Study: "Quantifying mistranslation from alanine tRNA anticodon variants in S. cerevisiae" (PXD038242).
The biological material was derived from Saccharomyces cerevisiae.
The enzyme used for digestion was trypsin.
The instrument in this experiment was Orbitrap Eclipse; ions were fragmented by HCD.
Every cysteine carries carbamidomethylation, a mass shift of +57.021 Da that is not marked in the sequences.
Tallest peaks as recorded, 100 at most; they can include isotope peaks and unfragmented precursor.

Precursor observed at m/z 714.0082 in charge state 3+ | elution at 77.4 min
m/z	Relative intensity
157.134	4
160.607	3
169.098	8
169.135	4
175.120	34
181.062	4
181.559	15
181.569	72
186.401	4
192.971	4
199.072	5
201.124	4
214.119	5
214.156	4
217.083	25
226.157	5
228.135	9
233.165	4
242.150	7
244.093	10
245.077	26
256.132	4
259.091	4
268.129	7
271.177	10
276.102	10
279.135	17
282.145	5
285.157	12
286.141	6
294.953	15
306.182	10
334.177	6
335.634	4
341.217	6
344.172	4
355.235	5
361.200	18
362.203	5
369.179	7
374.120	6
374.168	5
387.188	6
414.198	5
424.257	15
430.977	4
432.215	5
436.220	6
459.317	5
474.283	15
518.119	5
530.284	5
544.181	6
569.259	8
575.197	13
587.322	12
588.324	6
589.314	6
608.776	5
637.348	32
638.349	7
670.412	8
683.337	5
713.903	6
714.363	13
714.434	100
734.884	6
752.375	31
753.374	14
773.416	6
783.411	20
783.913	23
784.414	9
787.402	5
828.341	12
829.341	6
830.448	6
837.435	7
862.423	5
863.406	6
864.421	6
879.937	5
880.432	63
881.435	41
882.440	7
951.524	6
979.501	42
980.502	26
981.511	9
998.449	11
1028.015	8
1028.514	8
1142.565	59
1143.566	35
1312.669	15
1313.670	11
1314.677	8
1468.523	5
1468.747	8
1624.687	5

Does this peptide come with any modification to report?
Yes - acetylation on K9.

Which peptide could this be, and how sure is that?
* DEENSPGVK(+42.01)YVQDYLWR, probability 99%

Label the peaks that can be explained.
m/z 175.120: y1
m/z 217.083: a2
m/z 228.135: VQ internal
m/z 244.093: EN internal
m/z 245.077: b2
m/z 259.091: EE internal
m/z 306.182: K(+42.01)Y-28 internal
m/z 334.177: K(+42.01)Y internal
m/z 344.172: y2-17
m/z 361.200: y2
m/z 362.203: y2 iso1
m/z 374.120: b3
m/z 424.257: PGVK(+42.01) internal
m/z 474.283: y3
m/z 575.197: b5
m/z 587.322: PGVK(+42.01)Y internal
m/z 588.324: PGVK(+42.01)Y internal iso1
m/z 637.348: y4
m/z 638.349: y4 iso1
m/z 734.884: y11^2
m/z 752.375: y5
m/z 753.374: y5 iso1
m/z 783.411: y12^2
m/z 783.913: y12^2 iso1
m/z 784.414: y12^2 iso2
m/z 828.341: b8
m/z 829.341: b8 iso1
m/z 862.423: y6-18
m/z 863.406: y6-17
m/z 880.432: y6
m/z 881.435: y6 iso1
m/z 882.440: y6 iso2
m/z 979.501: y7
m/z 980.502: y7 iso1
m/z 981.511: y7 iso2
m/z 998.449: b9
m/z 1142.565: y8
m/z 1143.566: y8 iso1
m/z 1312.669: y9
m/z 1313.670: y9 iso1
m/z 1314.677: y9 iso2